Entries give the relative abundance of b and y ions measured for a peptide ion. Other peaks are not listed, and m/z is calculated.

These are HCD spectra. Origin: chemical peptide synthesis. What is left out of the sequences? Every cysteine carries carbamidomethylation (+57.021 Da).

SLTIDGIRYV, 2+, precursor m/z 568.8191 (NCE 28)
* x:936.51; h:7997; ann:y8
* x:856.49; h:426; ann:b8
* x:835.47; h:5146; ann:y7
* x:722.38; h:9999; ann:y6
* x:607.36; h:4270; ann:y5
* x:550.33; h:713; ann:y4
* x:468.76; h:408; ann:y8++
* x:437.25; h:699; ann:y3
* x:302.17; h:2313; ann:b3
* x:201.12; h:4047; ann:b2
* x:118.09; h:365; ann:y1

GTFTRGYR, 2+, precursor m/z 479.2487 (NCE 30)
* x:783.38; h:7841; ann:b7
* x:652.35; h:376; ann:y5
* x:620.32; h:499; ann:b6
* x:563.29; h:1335; ann:b5
* x:450.74; h:496; ann:y7++
* x:407.19; h:416; ann:b4
* x:400.21; h:2152; ann:y6++
* x:395.20; h:5820; ann:y3
* x:338.18; h:625; ann:y2
* x:326.68; h:1227; ann:y5++
* x:306.14; h:311; ann:b3
* x:175.12; h:9999; ann:y1
* x:159.08; h:2993; ann:b2

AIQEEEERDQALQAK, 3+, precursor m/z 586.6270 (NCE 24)
* x:1299.58; h:13; ann:b11
* x:1228.54; h:40; ann:b10
* x:1100.49; h:21; ann:b9
* x:1058.56; h:7; ann:y9
* x:929.52; h:19; ann:y8
* x:843.92; h:106; ann:y14++
* x:829.36; h:9; ann:b7
* x:806.38; h:28; ann:b14++
* x:787.38; h:9999; ann:y13++
* x:773.42; h:82; ann:y7
* x:770.87; h:40; ann:b13++
* x:723.35; h:4509; ann:y12++
* x:706.84; h:15; ann:b12++
* x:700.31; h:41; ann:b6
* x:658.83; h:1560; ann:y11++
* x:658.39; h:127; ann:y6
* x:614.78; h:70; ann:b10++
* x:594.30; h:760; ann:y10++
* x:571.27; h:57; ann:b5
* x:550.75; h:23; ann:b9++
* x:530.33; h:223; ann:y5
* x:529.78; h:669; ann:y9++
* x:493.23; h:20; ann:b8++
* x:465.26; h:318; ann:y8++
* x:459.29; h:189; ann:y4
* x:442.23; h:148; ann:b4
* x:387.21; h:19; ann:y7++
* x:346.21; h:109; ann:y3
* x:329.70; h:11; ann:y6++
* x:313.19; h:768; ann:b3
* x:230.15; h:9; ann:y4++
* x:218.15; h:143; ann:y2
* x:185.13; h:2163; ann:b2
* x:147.11; h:68; ann:y1

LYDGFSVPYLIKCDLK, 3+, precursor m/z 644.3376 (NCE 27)
* x:1335.73; h:226; ann:y11
* x:1248.70; h:170; ann:y10
* x:1149.63; h:4917; ann:y9
* x:1052.58; h:240; ann:y8
* x:1042.49; h:26; ann:b9
* x:909.46; h:2256; ann:y15++
* x:889.52; h:318; ann:y7
* x:879.42; h:66; ann:b8
* x:836.41; h:61; ann:b14++
* x:827.93; h:9999; ann:y14++
* x:782.37; h:52; ann:b7
* x:776.43; h:489; ann:y6
* x:770.42; h:3022; ann:y13++
* x:741.90; h:908; ann:y12++
* x:683.30; h:45; ann:b6
* x:668.37; h:1754; ann:y11++
* x:663.35; h:646; ann:y5
* x:624.85; h:690; ann:y10++
* x:596.27; h:103; ann:b5
* x:575.32; h:3361; ann:y9++
* x:535.25; h:316; ann:y4
* x:526.79; h:47; ann:y8++
* x:449.20; h:179; ann:b4
* x:445.26; h:27; ann:y7++
* x:392.18; h:931; ann:b3
* x:388.72; h:36; ann:y6++
* x:375.22; h:52; ann:y3
* x:277.15; h:2666; ann:b2
* x:260.20; h:1697; ann:y2
* x:147.11; h:369; ann:y1